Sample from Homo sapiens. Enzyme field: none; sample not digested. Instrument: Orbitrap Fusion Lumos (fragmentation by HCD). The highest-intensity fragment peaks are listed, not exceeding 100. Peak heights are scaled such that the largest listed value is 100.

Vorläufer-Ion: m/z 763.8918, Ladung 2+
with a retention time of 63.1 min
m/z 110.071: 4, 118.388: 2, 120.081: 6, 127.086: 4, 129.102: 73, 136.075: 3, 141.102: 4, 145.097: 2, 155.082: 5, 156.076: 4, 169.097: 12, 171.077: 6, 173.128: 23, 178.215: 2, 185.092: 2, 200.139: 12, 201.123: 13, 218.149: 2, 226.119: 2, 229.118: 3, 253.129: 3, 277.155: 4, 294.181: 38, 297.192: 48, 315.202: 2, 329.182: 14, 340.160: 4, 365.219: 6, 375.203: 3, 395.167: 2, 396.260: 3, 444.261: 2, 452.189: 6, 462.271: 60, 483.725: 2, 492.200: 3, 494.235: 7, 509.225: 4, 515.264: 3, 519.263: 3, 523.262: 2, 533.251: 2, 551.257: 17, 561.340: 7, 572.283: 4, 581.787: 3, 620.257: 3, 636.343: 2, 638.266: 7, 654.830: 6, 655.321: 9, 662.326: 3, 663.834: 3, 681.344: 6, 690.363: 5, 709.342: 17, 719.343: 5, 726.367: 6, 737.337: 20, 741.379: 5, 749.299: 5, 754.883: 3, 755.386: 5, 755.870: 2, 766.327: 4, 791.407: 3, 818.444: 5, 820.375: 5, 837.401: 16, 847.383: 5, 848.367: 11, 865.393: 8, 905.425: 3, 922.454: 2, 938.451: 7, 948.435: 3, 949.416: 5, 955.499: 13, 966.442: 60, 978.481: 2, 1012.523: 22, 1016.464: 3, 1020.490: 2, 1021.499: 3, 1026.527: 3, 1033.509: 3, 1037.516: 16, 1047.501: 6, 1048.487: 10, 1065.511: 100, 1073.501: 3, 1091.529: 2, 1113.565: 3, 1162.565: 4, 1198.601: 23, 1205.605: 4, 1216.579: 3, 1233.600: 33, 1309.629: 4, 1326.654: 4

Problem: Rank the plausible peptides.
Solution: {"SLQWGHQEVPAKF": "99%"}

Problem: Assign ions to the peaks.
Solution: 110.071 (imm(H)); 120.081 (imm(F)); 141.102 (PA-CO internal); 169.097 (PA internal); 173.128 (a2); 200.139 (AK internal); 201.123 (b2); 229.118 (EV internal); 277.155 (y2-NH3); 294.181 (y2); 297.192 (PAK internal); 329.182 (b3); 365.219 (y3); 395.167 (HQE internal); 396.260 (VPAK internal); 444.261 (y4-H2O); 452.189 (GHQE internal); 462.271 (y4); 483.725 (b8++); 494.235 (HQEV internal); 509.225 (QWGH internal); 515.264 (b4); 561.340 (y5); 572.283 (b5); 581.787 (b10++); 654.830 (y11-H2O++); 655.321 (y11-NH3++); 663.834 (y11++); 681.344 (a6); 709.342 (b6); 754.883 (precursor-H2O++); 755.386 (precursor-H2O++ isotope); 818.444 (y7); 820.375 (b7-NH3); 837.401 (b7); 938.451 (a8); 948.435 (b8-H2O); 949.416 (b8-NH3); 955.499 (y8); 966.442 (b8); 1012.523 (y9); 1037.516 (a9); 1047.501 (b9-H2O); 1048.487 (b9-NH3); 1065.511 (b9); 1162.565 (b10); 1198.601 (y10); 1205.605 (a11); 1216.579 (b11-NH3); 1233.600 (b11); 1309.629 (y11-NH3); 1326.654 (y11)

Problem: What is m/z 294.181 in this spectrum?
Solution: m/z 294.181: y2, the last 2 residues (KF), charge 1+.